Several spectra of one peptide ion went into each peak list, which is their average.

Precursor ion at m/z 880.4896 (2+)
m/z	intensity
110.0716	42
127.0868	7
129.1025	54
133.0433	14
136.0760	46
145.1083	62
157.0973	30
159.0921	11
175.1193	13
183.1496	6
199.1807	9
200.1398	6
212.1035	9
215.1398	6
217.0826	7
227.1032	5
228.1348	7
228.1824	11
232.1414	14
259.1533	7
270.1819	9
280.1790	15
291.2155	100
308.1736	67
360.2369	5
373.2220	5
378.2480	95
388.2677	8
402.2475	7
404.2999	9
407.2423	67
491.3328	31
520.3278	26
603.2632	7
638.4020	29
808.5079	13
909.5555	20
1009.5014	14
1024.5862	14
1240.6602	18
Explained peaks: 291.2155 -> y1 | 378.2480 -> y2 | 407.2423 -> b2 | 308.1736 -> b1 | 145.1083 -> whole tag | 136.0760 -> imm(Y) | 491.3328 -> y3 | 638.4020 -> y4 | 520.3278 -> b3 | 909.5555 -> y7 | 1240.6602 -> y10 | 280.1790 -> a1 | 1009.5014 -> b8 | 1024.5862 -> y8 | 808.5079 -> y6 | 217.0826 -> int TD | 215.1398 -> int IT | 360.2369 -> y2-H2O
Sequence: [iTRAQ4plex]-YVITDDTGLFISK[iTRAQ4plex] (prob. 99%)
Modified residues: an iTRAQ 4-plex tag on the N-terminus and an iTRAQ 4-plex tag on K13 | Monoisotopic mass: 1758.9647 Da | Bonds covered: 11 of 12 | Protein: Inosine triphosphate pyrophosphatase (MAL7P1.110, Q8IBP3) | Protein positions: 68-80 | Protein's organism: Plasmodium falciparum | Residues the ladder does not order: T4-D5

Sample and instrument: Organism(s): Plasmodium falciparum. Note that fragmentation was by HCD.